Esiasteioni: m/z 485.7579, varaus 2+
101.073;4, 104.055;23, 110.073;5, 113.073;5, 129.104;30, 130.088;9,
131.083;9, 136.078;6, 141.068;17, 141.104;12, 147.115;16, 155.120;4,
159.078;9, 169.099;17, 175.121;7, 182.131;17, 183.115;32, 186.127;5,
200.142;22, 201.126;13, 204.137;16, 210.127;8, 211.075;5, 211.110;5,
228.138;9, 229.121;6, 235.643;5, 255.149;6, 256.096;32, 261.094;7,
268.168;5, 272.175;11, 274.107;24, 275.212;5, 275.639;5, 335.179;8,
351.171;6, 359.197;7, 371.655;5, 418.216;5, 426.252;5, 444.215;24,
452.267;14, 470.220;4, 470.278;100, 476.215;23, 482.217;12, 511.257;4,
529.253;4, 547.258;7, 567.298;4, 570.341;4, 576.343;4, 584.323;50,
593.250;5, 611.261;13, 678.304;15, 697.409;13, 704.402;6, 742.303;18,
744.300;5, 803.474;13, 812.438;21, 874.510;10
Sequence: GTDLNPTPR
Estimated confidence: firm
Modifications: none
Chemical formula: C40H67N13O15
Precursor mass error: +13.7 ppm
Matched intensity: 42%
Bond coverage: 6 of 8
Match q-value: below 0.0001
Measured neutral mass: 969.501 Da
Stretches of unproven order: G1-T2, P6-T7
Labelled peaks:
131.083  a2
141.068  b2-18
159.078  b2
175.121  y1
235.643  y4^2
255.149  y2-17
256.096  b3-18
272.175  y2
274.107  b3
444.215  int. TDLN
452.267  y4-18
470.278  y4
567.298  y5-17
584.323  y5
697.409  y6
812.438  y7

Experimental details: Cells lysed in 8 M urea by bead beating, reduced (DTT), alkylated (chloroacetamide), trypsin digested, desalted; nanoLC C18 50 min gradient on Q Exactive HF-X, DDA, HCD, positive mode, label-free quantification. Sample conditions: material: bacterial cells; medium: meat simulation medium; time: exponential growth phase. Proteolysis was carried out with trypsin. The measurements used Q Exactive HF-X as the mass spectrometer and HCD for fragmentation.